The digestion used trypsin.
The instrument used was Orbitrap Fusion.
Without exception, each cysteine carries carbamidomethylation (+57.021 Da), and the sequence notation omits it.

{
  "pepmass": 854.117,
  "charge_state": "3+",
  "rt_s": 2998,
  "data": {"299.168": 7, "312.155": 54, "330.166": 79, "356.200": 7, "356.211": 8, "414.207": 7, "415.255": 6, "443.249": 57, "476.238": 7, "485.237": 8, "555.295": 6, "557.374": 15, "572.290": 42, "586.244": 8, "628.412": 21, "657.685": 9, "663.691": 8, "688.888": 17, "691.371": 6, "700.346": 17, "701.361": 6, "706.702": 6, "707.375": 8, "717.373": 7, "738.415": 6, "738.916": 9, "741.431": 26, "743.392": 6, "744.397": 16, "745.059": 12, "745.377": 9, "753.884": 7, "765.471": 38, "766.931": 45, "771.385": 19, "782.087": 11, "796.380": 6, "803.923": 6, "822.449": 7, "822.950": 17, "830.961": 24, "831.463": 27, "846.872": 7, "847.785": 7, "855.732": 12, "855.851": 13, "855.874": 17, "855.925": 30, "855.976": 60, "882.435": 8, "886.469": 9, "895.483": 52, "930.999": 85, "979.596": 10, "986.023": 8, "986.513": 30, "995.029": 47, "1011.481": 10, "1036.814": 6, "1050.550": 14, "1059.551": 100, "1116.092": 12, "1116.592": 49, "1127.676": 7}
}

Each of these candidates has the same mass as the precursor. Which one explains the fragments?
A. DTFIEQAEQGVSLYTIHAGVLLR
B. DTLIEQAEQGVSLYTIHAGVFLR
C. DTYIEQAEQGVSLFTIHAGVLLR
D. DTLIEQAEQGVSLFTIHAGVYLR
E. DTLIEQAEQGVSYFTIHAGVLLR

E, sequence DTLIEQAEQGVSYFTIHAGVLLR. b and y ion matches: 4 for A, 14 for B, 4 for C, 14 for D and 18 for E.

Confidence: firm
Identified fragments: 557.374: y5 | 628.412: y6 +A | 765.471: y7 +H | 979.596: y9 +TI | 688.888: y12++ +SYF | 738.415: y13++ +V | 766.931: y14++ +G | 830.961: y15++ +Q | 895.483: y16++ +E | 930.999: y17++ +A | 995.029: y18++ +Q | 1059.551: y19++ +E | 1116.092: y20++ +I | 744.397: y20+++ | 782.087: y21+++ +L | 330.166: b3 +DTL | 443.249: b4 +I | 572.290: b5 +E | 700.346: b6 +Q | 771.385: b7 +A | 822.449: y15-NH3++ | 886.469: y16-H2O++ | 986.023: y18-H2O++ | 986.513: y18-NH3++ | 1050.550: y19-H2O++ | 312.155: b3-H2O | 415.255: a4 | 743.392: a7 | 738.916: y13++ 13C | 831.463: y15++ 13C